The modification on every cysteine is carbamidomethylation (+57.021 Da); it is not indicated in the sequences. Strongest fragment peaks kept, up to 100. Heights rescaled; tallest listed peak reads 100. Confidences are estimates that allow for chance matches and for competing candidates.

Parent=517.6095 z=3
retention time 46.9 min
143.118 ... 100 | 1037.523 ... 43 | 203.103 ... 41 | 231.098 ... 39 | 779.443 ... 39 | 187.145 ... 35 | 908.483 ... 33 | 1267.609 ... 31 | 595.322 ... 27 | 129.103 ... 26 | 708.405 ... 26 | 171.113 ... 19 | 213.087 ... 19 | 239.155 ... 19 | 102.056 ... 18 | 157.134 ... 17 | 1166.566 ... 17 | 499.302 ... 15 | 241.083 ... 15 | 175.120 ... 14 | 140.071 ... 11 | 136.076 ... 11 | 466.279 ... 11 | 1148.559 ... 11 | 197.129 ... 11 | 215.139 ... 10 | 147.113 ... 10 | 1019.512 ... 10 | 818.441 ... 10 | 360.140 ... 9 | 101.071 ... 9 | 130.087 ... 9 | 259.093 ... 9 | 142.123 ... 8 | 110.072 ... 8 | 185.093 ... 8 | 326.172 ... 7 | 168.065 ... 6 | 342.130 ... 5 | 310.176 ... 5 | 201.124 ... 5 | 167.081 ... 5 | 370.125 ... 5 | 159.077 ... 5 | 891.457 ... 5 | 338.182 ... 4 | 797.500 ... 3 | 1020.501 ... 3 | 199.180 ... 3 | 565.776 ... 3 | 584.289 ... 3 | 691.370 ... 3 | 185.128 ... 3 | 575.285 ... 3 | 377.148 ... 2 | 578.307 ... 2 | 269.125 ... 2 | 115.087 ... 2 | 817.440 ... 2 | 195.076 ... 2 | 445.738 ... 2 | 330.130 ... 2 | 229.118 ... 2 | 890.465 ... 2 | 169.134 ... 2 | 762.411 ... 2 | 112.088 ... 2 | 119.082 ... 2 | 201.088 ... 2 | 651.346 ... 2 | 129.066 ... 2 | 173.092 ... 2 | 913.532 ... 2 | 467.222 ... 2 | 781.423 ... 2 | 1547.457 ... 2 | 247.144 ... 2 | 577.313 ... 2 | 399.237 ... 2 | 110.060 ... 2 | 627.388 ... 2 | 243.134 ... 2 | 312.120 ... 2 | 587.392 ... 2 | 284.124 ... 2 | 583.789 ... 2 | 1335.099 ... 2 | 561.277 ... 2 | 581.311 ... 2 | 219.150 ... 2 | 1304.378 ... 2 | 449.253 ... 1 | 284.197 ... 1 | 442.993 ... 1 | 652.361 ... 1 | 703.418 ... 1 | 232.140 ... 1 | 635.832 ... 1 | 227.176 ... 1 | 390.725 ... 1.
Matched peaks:
- 147.11: y1
- 310.18: y2
- 466.28: y3
- 595.32: y4
- 708.41: y5
- 779.44: y6
- 908.48: y7
- 1037.52: y8
- 1166.57: y9
- 583.79: y9^2+
- 1267.61: y10
- 171.11: b2
- 284.20: b3
- 129.10: y1-H2O
- 130.09: y1-NH3
- 449.25: y3-NH3
- 577.31: y4-H2O
- 691.37: y5-NH3
- 762.41: y6-NH3
- 890.47: y7-H2O
- 891.46: y7-NH3
- 445.74: y7-H2O^2+
- 1019.51: y8-H2O
- 1020.50: y8-NH3
- 1148.56: y9-H2O
- 143.12: a2
- 157.13: AL-CO internal
- 173.09: EA-CO internal
- 185.13: AL internal
- 187.15: IT-CO internal
- 197.13: IT-H2O internal
- 199.18: LI-CO internal
- 201.09: EA internal
- 203.10: TE-CO internal
- 213.09: TE-H2O internal
- 215.14: IT internal
- 227.18: LI internal
- 231.10: TE internal
- 241.08: EE-H2O internal
- 243.13: LE internal
- 259.09: EE internal
- 312.12: EEA-H2O internal
- 330.13: EEA internal
- 342.13: TEE-H2O internal
- 360.14: TEE internal
- 399.24: LER internal
- 102.06: imm(E)
- 112.09: imm(R-NH3)
- 136.08: imm(Y)
Sequences that fit:
1) GLITEEEALERYK [very strong]
Modifications: none
Error: +5.1 ppm
Bond coverage: 11 of 12
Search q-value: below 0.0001
Precursor neutral mass: 1549.807 Da

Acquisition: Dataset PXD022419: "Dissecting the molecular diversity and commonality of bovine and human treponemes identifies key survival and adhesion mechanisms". The sample: material: cell pellet. The sample was digested using trypsin. Instrument used: Q Exactive.